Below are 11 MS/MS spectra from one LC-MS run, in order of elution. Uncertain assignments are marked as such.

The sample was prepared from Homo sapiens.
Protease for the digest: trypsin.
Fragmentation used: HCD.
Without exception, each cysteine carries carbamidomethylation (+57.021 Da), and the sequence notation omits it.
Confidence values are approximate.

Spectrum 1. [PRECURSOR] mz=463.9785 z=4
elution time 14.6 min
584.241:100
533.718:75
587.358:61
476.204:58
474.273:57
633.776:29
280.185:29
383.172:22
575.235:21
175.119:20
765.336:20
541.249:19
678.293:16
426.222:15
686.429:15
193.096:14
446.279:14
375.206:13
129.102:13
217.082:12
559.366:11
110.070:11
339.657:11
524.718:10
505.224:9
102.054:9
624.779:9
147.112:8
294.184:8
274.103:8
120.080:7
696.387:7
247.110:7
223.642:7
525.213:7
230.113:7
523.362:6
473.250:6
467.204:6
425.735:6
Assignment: KVM(+15.99)VIVTDGESHDNHR (99%)
Modifications: oxidation on M3; Monoisotopic mass: 1851.8897 Da; Explained intensity: 82%; Bond coverage: 11 of 15; From protein: Integrin alpha-1 (ITGA1, P56199); Location: 274-289; Measured neutral mass: 1851.885 Da
Fragment ions:
* 584.241 = y10^2
* 533.718 = y9^2
* 587.358 = b5
* 476.204 = y8^2
* 474.273 = b4
* 633.776 = y11^2
* 383.172 = y6^2
* 575.235 = y10-18^2
* 175.119 = y1
* 765.336 = y6
* 541.249 = y4
* 426.222 = y3
* 686.429 = b6
* 446.279 = a4
* 375.206 = b3
* 217.082 = int(TD)
* 559.366 = a5
* 110.070 = Imm-H
* 339.657 = y5^2
* 524.718 = y9-18^2
* 102.054 = Imm-E
* 294.184 = b5^2
* 274.103 = int(TDG)
* 247.110 = int(VM(+15.99))
* 523.362 = b5-64
* 467.204 = y8-18^2

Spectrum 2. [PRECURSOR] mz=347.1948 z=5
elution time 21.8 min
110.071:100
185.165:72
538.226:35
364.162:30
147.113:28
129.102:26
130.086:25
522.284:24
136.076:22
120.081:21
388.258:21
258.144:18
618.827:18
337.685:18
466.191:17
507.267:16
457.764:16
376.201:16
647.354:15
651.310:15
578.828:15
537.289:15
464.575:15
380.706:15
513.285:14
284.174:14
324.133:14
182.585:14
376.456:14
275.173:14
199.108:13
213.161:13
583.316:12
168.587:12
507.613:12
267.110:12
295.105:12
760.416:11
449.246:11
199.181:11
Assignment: LVPEHIETRPLYHK (99%)
Modifications: none; Monoisotopic mass: 1730.9468 Da; Explained intensity: 57%; Bond coverage: 7 of 13; From protein: Fer-1-like protein 6 (FER1L6, Q2WGJ9); Location: 1545-1558; Measured neutral mass: 1730.938 Da
Fragment ions:
* 110.071 = Imm-H
* 185.165 = a2
* 364.162 = int(PEH)
* 147.113 = y1
* 129.102 = y1-18
* 130.086 = y1-17
* 522.284 = y8^2
* 136.076 = Imm-Y
* 507.267 = y12^3
* 457.764 = y7^2
* 647.354 = y10^2
* 578.828 = y9^2
* 513.285 = y8-18^2
* 284.174 = y2
* 213.161 = b2
* 267.110 = int(EH)
* 760.416 = y12^2
* 449.246 = y7-17^2

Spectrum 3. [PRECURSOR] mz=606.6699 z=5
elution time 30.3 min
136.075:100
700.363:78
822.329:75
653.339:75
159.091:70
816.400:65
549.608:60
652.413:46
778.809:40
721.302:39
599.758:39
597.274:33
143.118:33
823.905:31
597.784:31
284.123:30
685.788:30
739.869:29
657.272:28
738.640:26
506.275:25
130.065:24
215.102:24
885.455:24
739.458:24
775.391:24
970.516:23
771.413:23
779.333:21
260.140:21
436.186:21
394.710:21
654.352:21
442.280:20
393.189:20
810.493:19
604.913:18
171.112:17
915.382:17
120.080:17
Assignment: SPAHLFYPGETWSDAGN(+0.98)HCVTHQCEK (85%); alternatively something unlisted (15%)
Modifications: deamidation on N17; Monoisotopic mass: 3028.2868 Da; Explained intensity: 52%; Bond coverage: 12 of 25; From protein: Mucin-5AC (MUC5AC, P98088); Location: 5459-5484; Measured neutral mass: 3028.313 Da
Fragment ions:
* 136.075 = Imm-Y
* 822.329 = y14^2
* 653.339 = b6
* 159.091 = Imm-W
* 816.400 = b7
* 778.809 = y13^2
* 721.302 = y12^2
* 599.758 = y9^2
* 284.123 = int(PGE)
* 685.788 = y11^2
* 657.272 = y10^2
* 738.640 = y19^3
* 506.275 = b5
* 436.186 = y3
* 393.189 = b4
* 915.382 = y15^2
* 120.080 = Imm-F

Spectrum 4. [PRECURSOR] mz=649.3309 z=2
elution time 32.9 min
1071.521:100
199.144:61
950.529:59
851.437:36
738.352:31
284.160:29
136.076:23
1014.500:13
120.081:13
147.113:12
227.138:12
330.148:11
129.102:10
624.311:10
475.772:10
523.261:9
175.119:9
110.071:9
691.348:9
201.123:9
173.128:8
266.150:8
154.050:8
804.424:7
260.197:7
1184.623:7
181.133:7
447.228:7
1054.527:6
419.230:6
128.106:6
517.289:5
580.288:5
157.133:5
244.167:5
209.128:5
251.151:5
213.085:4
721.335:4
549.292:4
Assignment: (+42.01)-AIGYLNTGYQR (99%)
Modifications: acetylation on the N-terminus; Monoisotopic mass: 1296.6463 Da; Explained intensity: 60%; Bond coverage: 7 of 10; From protein: Alpha-2-macroglobulin (A2M, P01023); Location: 1004-1014; Measured neutral mass: 1296.647 Da
Fragment ions:
* 1071.521 = y9
* 199.144 = a2
* 851.437 = y7
* 738.352 = y6
* 284.160 = b3
* 136.076 = Imm-Y
* 1014.500 = y8
* 227.138 = b2
* 624.311 = y5
* 523.261 = y4
* 175.119 = y1
* 266.150 = b3-18
* 447.228 = b4
* 419.230 = a4
* 209.128 = b2-18

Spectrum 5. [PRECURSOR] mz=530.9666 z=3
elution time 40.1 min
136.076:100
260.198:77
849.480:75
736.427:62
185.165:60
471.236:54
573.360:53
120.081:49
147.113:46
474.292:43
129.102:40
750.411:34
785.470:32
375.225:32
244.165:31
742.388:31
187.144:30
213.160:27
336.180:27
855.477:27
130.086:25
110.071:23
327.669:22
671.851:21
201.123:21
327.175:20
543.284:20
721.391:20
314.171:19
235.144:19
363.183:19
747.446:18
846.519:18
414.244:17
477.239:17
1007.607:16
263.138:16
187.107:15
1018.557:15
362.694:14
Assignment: (+42.01)-KYHISALYVVDLK (99%)
Modifications: acetylation on the N-terminus; Monoisotopic mass: 1589.8817 Da; Explained intensity: 62%; Bond coverage: 9 of 12; Measured neutral mass: 1589.878 Da
Fragment ions:
* 136.076 = Imm-Y
* 260.198 = y2
* 736.427 = y6
* 471.236 = b3
* 573.360 = y5
* 147.113 = y1
* 474.292 = y4
* 129.102 = y1-18
* 375.225 = y3
* 742.388 = b6
* 336.180 = b5^2
* 855.477 = b7
* 130.086 = y1-17
* 110.071 = Imm-H
* 327.669 = b5-17^2
* 201.123 = int(IS)
* 327.175 = b5-18^2
* 314.171 = int(VVD)
* 235.144 = int(YV-28)
* 363.183 = b6-17^2
* 477.239 = int(YVVD)
* 263.138 = int(YV)
* 362.694 = b6-18^2

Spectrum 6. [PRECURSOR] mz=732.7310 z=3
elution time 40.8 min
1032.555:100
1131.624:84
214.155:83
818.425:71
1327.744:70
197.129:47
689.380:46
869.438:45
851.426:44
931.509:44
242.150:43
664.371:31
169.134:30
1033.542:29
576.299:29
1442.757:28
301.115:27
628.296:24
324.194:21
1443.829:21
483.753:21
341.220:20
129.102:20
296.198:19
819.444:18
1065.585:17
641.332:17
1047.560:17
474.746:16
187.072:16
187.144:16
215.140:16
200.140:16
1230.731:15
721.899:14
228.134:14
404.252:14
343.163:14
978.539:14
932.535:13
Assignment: QLVGENIDPVVTIEIGDEKK (99%)
Modifications: none; Monoisotopic mass: 2195.1685 Da; Explained intensity: 85%; Bond coverage: 12 of 19; From protein: Fer-1-like protein 6 (FER1L6, Q2WGJ9); Location: 94-113; Measured neutral mass: 2195.171 Da
Fragment ions:
* 1032.555 = y9
* 1131.624 = y10
* 214.155 = a2
* 818.425 = y7
* 1327.744 = y12
* 197.129 = int(PV)
* 689.380 = y6
* 869.438 = b8
* 851.426 = b8-18
* 931.509 = y8
* 242.150 = b2
* 664.371 = y12^2
* 169.134 = int(PV-28)
* 576.299 = y5
* 1442.757 = y13
* 301.115 = int(GEN)
* 324.194 = b3-17
* 341.220 = b3
* 129.102 = y1-18
* 296.198 = int(PVV)
* 641.332 = b6
* 1047.560 = b10-18
* 187.072 = int(GE)
* 187.144 = int(TI-28)
* 215.140 = int(TI)
* 200.140 = int(NI-28)
* 721.899 = y13^2
* 228.134 = int(NI)
* 404.252 = y3
* 343.163 = int(NID)

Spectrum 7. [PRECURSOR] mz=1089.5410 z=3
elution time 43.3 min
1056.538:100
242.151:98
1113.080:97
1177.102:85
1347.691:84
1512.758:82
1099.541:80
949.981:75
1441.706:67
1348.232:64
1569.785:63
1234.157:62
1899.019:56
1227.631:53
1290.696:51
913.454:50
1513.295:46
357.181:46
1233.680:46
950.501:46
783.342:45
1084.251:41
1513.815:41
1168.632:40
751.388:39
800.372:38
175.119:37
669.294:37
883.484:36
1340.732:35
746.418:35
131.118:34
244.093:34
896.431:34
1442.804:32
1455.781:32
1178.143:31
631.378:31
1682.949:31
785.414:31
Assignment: LQDSQNNLQINVSELQTLQSEHDTLLER at M+1 (70%); alternatively LQDSQ(+0.98)NNLQINVSELQTLQSEHDTLLER (10%); alternatively something unlisted (20%)
Measured neutral mass: 3265.601 Da (M+1 peak)
Fragment ions under the best match:
* 1056.538 = y18^2
* 242.151 = b2
* 1113.080 = y19^2
* 1177.102 = y20^2
* 1347.691 = y23^2
* 1512.758 = y26^2
* 1099.541 = y9
* 949.981 = y16^2
* 1569.785 = y13
* 913.454 = b8
* 357.181 = b3
* 783.342 = b7-17
* 175.119 = y1
* 669.294 = b6-17
* 746.418 = y6
* 244.093 = int(QD)
* 631.378 = y5

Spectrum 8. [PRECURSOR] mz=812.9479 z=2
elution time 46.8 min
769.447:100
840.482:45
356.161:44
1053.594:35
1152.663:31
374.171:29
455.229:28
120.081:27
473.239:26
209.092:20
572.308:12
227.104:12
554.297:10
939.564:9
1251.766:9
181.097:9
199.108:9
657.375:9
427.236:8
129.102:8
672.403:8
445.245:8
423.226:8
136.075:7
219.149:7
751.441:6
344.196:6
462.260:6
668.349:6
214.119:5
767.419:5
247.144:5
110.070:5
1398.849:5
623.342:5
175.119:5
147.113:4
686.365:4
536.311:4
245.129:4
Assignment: (+42.01)-SPFVVNVAPPLDLSK (99%)
Modifications: acetylation on the N-terminus; Monoisotopic mass: 1623.8872 Da; Explained intensity: 85%; Bond coverage: 8 of 14; From protein: Filamin-C (FLNC, Q14315); Location: 954-968; Measured neutral mass: 1623.881 Da
Fragment ions:
* 769.447 = y7
* 840.482 = y8
* 356.161 = b3-18
* 1053.594 = y10
* 1152.663 = y11
* 374.171 = b3
* 455.229 = b4-18
* 120.081 = Imm-F
* 473.239 = b4
* 209.092 = b2-18
* 572.308 = b5
* 227.104 = b2
* 554.297 = b5-18
* 199.108 = a2
* 129.102 = y1-18
* 445.245 = a4
* 423.226 = int(PPLD)
* 219.149 = int(FV-28)
* 751.441 = y7-18
* 344.196 = int(PFV)
* 462.260 = y4
* 214.119 = int(VN)
* 247.144 = int(FV)
* 623.342 = int(PPLDLS)
* 147.113 = y1
* 536.311 = int(PPLDL)
* 245.129 = int(PF)

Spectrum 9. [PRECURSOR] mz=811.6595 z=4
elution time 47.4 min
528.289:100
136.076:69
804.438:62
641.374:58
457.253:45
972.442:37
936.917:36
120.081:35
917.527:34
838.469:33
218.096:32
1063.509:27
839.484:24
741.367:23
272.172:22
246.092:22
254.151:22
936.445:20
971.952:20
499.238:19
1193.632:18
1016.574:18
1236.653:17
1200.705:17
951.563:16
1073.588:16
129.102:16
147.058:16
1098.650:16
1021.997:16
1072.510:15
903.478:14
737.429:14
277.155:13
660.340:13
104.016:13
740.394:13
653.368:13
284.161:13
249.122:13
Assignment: KNEPLASYLGYTVN(+0.98)SATASSGDVLYIAGQPR (65%); alternatively KNEPLASYLGYTVNSATASSGDVLYIAGQPR at M+1 (20%); alternatively something unlisted (15%)
The extra dalton could be deamidation or an isotope peak.
From protein: Integrin alpha-1 (ITGA1, P56199); Location: 428-458; Measured neutral mass: 3242.609 Da
Fragment ions under the best match:
* 528.289 = y5
* 136.076 = Imm-Y
* 804.438 = y7
* 641.374 = y6
* 457.253 = y4
* 917.527 = y8
* 272.172 = y2
* 277.155 = int(YL)
* 660.340 = b12-18^2
* 740.394 = b7
* 653.368 = b6

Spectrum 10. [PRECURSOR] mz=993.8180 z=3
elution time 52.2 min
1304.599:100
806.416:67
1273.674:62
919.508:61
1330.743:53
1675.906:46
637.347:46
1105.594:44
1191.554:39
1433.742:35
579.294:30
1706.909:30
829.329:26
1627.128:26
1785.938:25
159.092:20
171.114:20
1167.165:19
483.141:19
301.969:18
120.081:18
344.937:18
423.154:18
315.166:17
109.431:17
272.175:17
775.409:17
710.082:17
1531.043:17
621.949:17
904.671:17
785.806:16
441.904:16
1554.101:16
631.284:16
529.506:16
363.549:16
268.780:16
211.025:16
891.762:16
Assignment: ISNEQDGDKGFLPTFGPAWINLYGSPR (90%)
Modifications: none; Monoisotopic mass: 2978.4563 Da; Explained intensity: 51%; Bond coverage: 9 of 26; From protein: Fer-1-like protein 6 (FER1L6, Q2WGJ9); Location: 346-372; Measured neutral mass: 2978.432 Da
Fragment ions:
* 1304.599 = b12
* 806.416 = y7
* 1273.674 = y11
* 919.508 = y8
* 1675.906 = y15
* 637.347 = y11^2
* 1105.594 = y9
* 1191.554 = b11
* 579.294 = y5
* 159.092 = Imm-W
* 120.081 = Imm-F
* 315.166 = b3
* 272.175 = y2

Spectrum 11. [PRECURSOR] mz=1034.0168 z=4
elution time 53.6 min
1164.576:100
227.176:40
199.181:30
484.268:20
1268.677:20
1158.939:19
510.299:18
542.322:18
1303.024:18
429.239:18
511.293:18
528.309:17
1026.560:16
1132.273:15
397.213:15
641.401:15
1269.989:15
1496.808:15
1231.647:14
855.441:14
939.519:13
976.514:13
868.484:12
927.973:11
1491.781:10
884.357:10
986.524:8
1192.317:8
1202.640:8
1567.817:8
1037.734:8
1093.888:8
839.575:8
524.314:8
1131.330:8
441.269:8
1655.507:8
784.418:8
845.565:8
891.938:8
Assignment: LLVDSLPPSTKPFQEAQSELN(+0.98)QAAADLNQSAGEVVHATR (15%); alternatively LLVDSLPPSTKPFQEAQSELNQAAADLNQSAGEVVHATR at M+1 (15%); alternatively LLVDSLPPSTKPFQEAQSELNQ(+0.98)AAADLNQSAGEVVHATR (10%); alternatively LLVDSLPPSTKPFQ(+0.98)EAQSELNQAAADLNQSAGEVVHATR (10%); alternatively something unlisted (50%)
Measured neutral mass: 4132.038 Da
Fragment ions under the best match:
* 227.176 = b2
* 199.181 = a2
* 484.268 = y4
* 510.299 = b5-18
* 511.293 = int(PPSTK)
* 528.309 = b5
* 1026.560 = y10
* 397.213 = y7-18^2
* 641.401 = b6
* 1269.989 = y36^3
* 1231.647 = y35^3
* 855.441 = y17^2
* 939.519 = y9
* 868.484 = y8
* 1567.817 = y15
* 441.269 = b4
* 784.418 = y15^2